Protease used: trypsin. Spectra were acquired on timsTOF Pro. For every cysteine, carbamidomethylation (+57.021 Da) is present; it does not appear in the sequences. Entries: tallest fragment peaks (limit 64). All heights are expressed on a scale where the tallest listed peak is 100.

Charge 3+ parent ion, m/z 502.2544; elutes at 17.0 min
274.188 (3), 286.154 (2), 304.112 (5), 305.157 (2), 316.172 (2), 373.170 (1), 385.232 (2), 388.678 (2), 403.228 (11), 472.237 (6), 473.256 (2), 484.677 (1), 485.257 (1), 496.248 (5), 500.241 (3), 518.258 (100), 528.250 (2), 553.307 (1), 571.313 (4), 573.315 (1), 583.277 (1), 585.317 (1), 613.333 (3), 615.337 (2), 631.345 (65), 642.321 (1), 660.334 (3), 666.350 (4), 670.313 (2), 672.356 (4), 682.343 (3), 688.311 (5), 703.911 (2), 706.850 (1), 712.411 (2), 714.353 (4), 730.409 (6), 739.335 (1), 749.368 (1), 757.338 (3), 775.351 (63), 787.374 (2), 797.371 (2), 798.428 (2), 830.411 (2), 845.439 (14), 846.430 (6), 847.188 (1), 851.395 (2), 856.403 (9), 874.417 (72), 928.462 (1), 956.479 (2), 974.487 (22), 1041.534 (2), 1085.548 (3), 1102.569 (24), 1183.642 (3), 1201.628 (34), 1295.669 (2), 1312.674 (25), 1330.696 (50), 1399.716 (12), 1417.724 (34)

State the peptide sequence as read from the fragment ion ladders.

The precursor, m/z 502.2544 with charge state 3+, has neutral mass 1503.741 Da.

We read the y series from the C-terminus, starting from water plus a proton (19.018):
y2 274.188: +255.170 = possibly R + V (order not shown)
y3 403.228: +129.040 = E
y4 518.258: +115.030 = D
y5 631.345: +113.087 = L/I
y6 730.409: +99.064 = V
y7 845.439: +115.030 = D
y8 974.487: +129.048 = E
y9 1102.569: +128.082 = K
y10 1201.628: +99.059 = V
Delta (MH+ - last y): 303.12 = possibly M(+15.99) + R (order not shown)

b ions: N-terminus first, starting mass one proton (1.007):
b? 304.112: +303.105 = a gap (residues unknown)
b? 775.351: +471.239 = a gap (residues unknown)
b? 874.417: +99.066 = V

From these steps alone: (303.105 Da)VKEDVLDE(255.170 Da). Leu and Ile weigh the same, so both are written L.

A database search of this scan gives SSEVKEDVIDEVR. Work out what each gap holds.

303.105 = SSE (calculated 303.107)
255.170 = VR (calculated 255.170)
The peptide's calculated mass is 1503.742 Da.

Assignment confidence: very high
Peak assignments: y2 at 274.188, b3 at 304.112, y5^2 at 316.172, int KED at 373.170, y3 at 403.228, b9-H2O^2 at 485.257, precursor-H2O^3 at 496.248, y4-H2O at 500.241, y4 at 518.258, y5-H2O at 613.333, y5 at 631.345, b6-H2O at 642.321, y6-H2O at 712.411, y6 at 730.409, b7-H2O at 757.338, b7 at 775.351, y7 at 845.439, b8-H2O at 856.403, b8 at 874.417, y8-H2O at 956.479, y8 at 974.487, y9-NH3 at 1085.548, y9 at 1102.569, y10-H2O at 1183.642, y10 at 1201.628, y11-H2O at 1312.674, y11 at 1330.696, y12-H2O at 1399.716, y12 at 1417.724